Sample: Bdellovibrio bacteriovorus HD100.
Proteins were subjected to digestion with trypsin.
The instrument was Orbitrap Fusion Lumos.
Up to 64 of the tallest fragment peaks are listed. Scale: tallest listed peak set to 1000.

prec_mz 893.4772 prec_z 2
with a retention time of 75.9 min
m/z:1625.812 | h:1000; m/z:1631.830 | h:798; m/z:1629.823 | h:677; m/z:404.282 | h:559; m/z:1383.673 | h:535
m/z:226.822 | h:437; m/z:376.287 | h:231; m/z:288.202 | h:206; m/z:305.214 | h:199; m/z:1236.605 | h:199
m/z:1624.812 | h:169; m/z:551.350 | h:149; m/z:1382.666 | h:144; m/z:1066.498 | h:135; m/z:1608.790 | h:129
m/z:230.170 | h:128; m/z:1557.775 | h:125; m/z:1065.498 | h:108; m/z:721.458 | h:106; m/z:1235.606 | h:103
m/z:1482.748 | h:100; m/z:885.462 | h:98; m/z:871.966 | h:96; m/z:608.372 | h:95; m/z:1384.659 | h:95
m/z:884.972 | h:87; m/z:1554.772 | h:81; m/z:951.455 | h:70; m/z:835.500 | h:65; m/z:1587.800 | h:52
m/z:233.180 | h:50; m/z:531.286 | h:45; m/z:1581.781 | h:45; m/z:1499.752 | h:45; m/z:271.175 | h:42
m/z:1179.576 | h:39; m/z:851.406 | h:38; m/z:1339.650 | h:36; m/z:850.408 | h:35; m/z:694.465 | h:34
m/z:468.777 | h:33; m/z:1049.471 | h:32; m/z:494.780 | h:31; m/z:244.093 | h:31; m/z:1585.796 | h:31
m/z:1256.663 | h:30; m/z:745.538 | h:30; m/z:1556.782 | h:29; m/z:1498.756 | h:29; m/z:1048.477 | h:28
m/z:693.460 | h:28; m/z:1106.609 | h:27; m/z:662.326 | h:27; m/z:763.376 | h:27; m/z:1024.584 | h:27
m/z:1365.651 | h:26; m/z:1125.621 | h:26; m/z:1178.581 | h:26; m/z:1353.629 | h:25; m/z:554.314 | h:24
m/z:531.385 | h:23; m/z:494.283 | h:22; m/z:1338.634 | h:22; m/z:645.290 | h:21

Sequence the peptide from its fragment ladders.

Given a precursor m/z of 893.4772 and a charge of 2+, the neutral mass equals 1784.940 Da.

y series (read from the C-terminus; start 19.018, water plus a proton):
y2 288.202: +269.184 = tentatively L/I + R, order unknown
y? 531.286: +243.084 = tentatively D + Q, or E + N, or G + W, order unknown
y? 662.326: +131.040 = M
y? 763.376: +101.050 = T
y? 850.408: +87.032 = S
y? 951.455: +101.047 = T
y? 1065.498: +114.043 = N
y? 1178.581: +113.083 = L/I
y? 1235.606: +57.025 = G
y? 1382.666: +147.060 = F
Beyond the last y ion, up to the whole peptide (MH+): 403.28 = V with the terminal +304.21

Take a proton (1.007) as the start and read the b series from the N-terminus:
b1 404.282: +403.275 = V with the terminal +304.21
b2 551.350: +147.068 = F
b3 608.372: +57.022 = G
b4 721.458: +113.086 = L/I
b5 835.500: +114.042 = N
b? 1498.756: +663.256 = a gap, left open
From the final b ion to the whole peptide (MH+ minus water): 269.18 = tentatively L/I + R, order unknown

Combined: (+304.21)-VFGLNTSTM<gap 243.084><gap 269.184>. These steps give only the mass of each gap. Mass does not tell L from I, so L stands for either.

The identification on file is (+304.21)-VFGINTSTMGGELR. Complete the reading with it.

243.084: GGE, 243.086 by calculation
269.184: LR, 269.185 by calculation
The peptide's calculated mass is 1784.942 Da.

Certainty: 0.99
Peak identities:
244.093  internal GGE
271.175  y2-NH3
288.202  y2
305.214  intact tag
376.287  a1
404.282  b1
531.286  y5
551.350  b2
608.372  b3
662.326  y6
693.460  a4
721.458  b4
763.376  y7
835.500  b5
850.408  y8
951.455  y9
1048.477  y10-NH3
1049.471  y10-NH3 isotope
1065.498  y10
1066.498  y10 isotope
1106.609  b8-H2O
1178.581  y11
1235.606  y12
1365.651  y13-NH3
1382.666  y13
1498.756  b12
1499.752  b12 isotope